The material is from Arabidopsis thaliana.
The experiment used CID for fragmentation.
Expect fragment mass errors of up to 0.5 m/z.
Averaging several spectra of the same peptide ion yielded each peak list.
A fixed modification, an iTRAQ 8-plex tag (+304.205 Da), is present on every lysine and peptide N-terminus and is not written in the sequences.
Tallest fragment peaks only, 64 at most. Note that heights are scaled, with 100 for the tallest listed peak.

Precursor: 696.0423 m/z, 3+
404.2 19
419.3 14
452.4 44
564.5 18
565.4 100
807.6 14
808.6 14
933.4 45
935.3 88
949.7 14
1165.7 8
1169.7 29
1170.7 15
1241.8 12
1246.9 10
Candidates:
1. NLSESLSDEELNK [highly likely]
Mods: only the fixed ones
Formula: C74[13C]14H148N22[15N]2O33
Matched intensity: 33%
Bond coverage: 3 of 12
Stretches of unproven order: L2-E9, E10-L11, N12-K13
Peaks accounted for: 565.4 [y2+] | 807.6 [y4+] | 404.2 [y4++] | 419.3 [b1+]